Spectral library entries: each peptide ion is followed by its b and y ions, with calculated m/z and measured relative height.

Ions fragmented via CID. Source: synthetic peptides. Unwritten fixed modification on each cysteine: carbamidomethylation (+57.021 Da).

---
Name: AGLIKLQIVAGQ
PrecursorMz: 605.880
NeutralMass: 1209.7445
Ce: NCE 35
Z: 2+
mz: [204.098,242.150,275.135,355.234,374.203,468.816,483.329,485.308,487.287,504.334,532.845,541.850,570.361,596.413,615.346,724.472,728.430,837.556,856.525,936.624,969.609,1007.661,1064.683]
ab: [17,5,28,11,33,8,8,3,30,10,7,9,2,24,7,37,13,51,21,100,6,60,36]
assignment: ["y2+","b3+","y3+","b4+","y4+","b9++","b5+","y9++","y5+","b10++","b11++","y10++","y11++","b6+","y6+","b7+","y7+","b8+","y8+","b9+","y9+","b10+","b11+"]

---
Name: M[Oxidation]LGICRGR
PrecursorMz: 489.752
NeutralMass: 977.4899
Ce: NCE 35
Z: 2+
mz: [175.119,232.140,261.127,274.640,318.148,331.182,359.693,374.186,388.242,402.696,416.235,431.232,548.272,661.356,718.378,747.364,804.385,831.462]
ab: [40,33,73,13,40,27,100,7,13,13,73,27,27,27,33,20,47,13]
assignment: ["y1+","y2+","b2+","y4++","b3+","y5++","y6++","b6++","y3+","b7++","y7++","b4+","y4+","y5+","y6+","b6+","b7+","y7+"]

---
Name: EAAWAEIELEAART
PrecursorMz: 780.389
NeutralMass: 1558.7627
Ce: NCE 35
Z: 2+
mz: [276.167,347.204,418.241,458.203,529.241,547.283,644.830,658.283,660.367,720.859,771.367,789.410,900.410,902.494,1013.494,1031.537,1102.574,1142.536,1213.573,1284.611,1288.653]
ab: [3,3,8,3,4,8,2,3,7,100,17,8,5,7,8,8,9,7,5,6,2]
assignment: ["y2+","y3+","y4+","b4+","b5+","y5+","y11++","b6+","y6+","b13++","b7+","y7+","b8+","y8+","b9+","y9+","y10+","b10+","b11+","b12+","y11+"]

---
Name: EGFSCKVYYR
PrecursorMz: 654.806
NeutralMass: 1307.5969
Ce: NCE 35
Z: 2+
mz: [334.140,338.182,404.687,421.172,444.723,488.239,501.246,561.774,581.202,590.284,600.314,709.297,728.409,808.366,888.440,971.429,975.472,1122.540,1134.492]
ab: [2,18,2,3,9,26,93,36,7,100,71,6,36,16,29,7,33,2,7]
assignment: ["b3+","y2+","b7++","b4+","y6++","y7++","y3+","y8++","b5+","y9++","y4+","b6+","y5+","b7+","y6+","b8+","y7+","y8+","b9+"]

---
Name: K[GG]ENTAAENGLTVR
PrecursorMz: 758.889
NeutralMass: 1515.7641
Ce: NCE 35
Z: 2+
mz: [274.187,330.195,365.180,372.188,375.235,430.235,465.754,486.231,488.319,515.233,516.278,545.341,571.775,573.299,587.278,622.299,637.820,658.315,659.383,729.353,788.426,858.395,859.463,930.500,972.438,1029.460,1031.548,1142.544,1145.591,1243.591,1274.634,1342.660]
ab: [4,5,2,25,27,4,1,19,6,2,2,31,2,2,19,5,65,40,57,33,53,20,100,63,9,12,39,15,82,4,9,12]
assignment: ["y2+","y6++","b6++","b2+","y3+","y8++","y9++","b3+","y4+","b9++","y10++","y5+","b10++","y11++","b4+","b11++","y12++","b5+","y6+","b6+","y7+","b7+","y8+","y9+","b8+","b9+","y10+","b10+","y11+","b11+","y12+","b12+"]

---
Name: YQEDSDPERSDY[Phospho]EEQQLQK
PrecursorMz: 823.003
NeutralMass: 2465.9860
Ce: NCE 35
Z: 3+
mz: [275.171,292.129,322.690,388.255,421.172,516.314,536.199,560.731,573.247,623.231,630.761,644.373,661.760,674.277,738.258,752.327,773.415,783.275,816.849,847.796,865.375,902.458,912.318,922.889,964.353,966.405,976.347,1023.918,1040.376,1088.439,1096.918,1120.454,1145.487,1152.469,1160.948,1207.486,1322.513,1347.546]
ab: [6,13,2,2,4,3,4,2,1,2,3,7,4,3,14,5,10,7,2,5,71,4,3,12,2,34,4,39,7,100,9,2,7,6,17,1,2,2]
assignment: ["y2+","b2+","y5++","y3+","b3+","y4+","b4+","b9++","y8++","b5+","y9++","y5+","b11++","y10++","b6+","y11++","y6+","b12++","y12++","b13++","y13++","y7+","b14++","y14++","b8+","y15++","b15++","y16++","b16++","y17++","b17++","b9+","y8+","y18++","b18++","b10+","b11+","y10+"]

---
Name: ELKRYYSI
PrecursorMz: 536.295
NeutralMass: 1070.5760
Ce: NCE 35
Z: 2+
mz: [219.134,415.232,470.748,471.774,527.330,701.362,829.457,853.457]
ab: [2,2,9,8,100,2,1,1]
assignment: ["y2+","y6++","b7++","y7++","b4+","y5+","y6+","b6+"]